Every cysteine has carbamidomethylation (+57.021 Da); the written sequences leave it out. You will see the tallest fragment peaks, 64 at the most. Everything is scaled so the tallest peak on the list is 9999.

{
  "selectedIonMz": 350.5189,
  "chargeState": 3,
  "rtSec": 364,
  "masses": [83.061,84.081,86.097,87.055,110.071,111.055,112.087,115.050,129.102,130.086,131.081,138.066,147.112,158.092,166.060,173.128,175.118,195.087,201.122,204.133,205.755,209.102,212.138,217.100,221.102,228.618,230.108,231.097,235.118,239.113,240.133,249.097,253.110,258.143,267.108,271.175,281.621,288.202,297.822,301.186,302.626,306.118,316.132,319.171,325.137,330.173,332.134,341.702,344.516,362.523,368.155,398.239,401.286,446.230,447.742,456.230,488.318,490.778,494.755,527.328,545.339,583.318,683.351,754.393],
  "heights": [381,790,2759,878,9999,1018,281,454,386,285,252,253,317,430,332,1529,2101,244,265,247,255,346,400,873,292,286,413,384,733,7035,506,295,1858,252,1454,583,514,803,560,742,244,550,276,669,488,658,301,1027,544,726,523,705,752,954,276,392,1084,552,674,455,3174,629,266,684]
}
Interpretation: HQ(+0.98)THGSLLR
Confidence in the match: 99%
Also possible: none in contention
Modifications: deamidation on Q2; Molecular formula: C44H72N16O14; Monoisotopic mass: 1048.5414 Da; Mass error: -6.2 ppm; Cleavages seen: 7 of 8; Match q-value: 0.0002; From protein: Basement membrane-specific heparan sulfate proteoglycan core protein (Hspg2, Q05793); Organism: Mus musculus; Observed mass: 1048.535 Da
Interpreted peaks: 110.071 = H immonium, 239.113 = a2, 545.339 = y5, 86.097 = L/I immonium, 175.118 = y1, 253.110 = b4^2, 173.128 = int. SL-CO, 267.108 = b2, 488.318 = y4, 341.702 = y6^2, 288.202 = y2, 401.286 = y3, 271.175 = y2-NH3, 344.516 = precursor-H2O^3, 368.155 = b3, 281.621 = b5^2, 240.133 = int. GSL-H2O, 325.137 = b6^2, 527.328 = y5-H2O, 158.092 = y1-NH3, 231.097 = int. Q(+0.98)T, 249.097 = b2-H2O, 112.087 = R-NH3 immonium, 316.132 = b6-H2O^2, 447.742 = y8-H2O^2, 201.122 = int. SL, 258.143 = int. GSL, 195.087 = int. HG

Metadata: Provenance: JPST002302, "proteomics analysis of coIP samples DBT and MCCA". In terms of species, the sample is from Mus musculus. The sample: genotype: wild type; treatment: anti-MCCA antibody pull-down. Proteins were subjected to digestion with trypsin. Acquisition details: instrument Q Exactive, fragmentation HCD.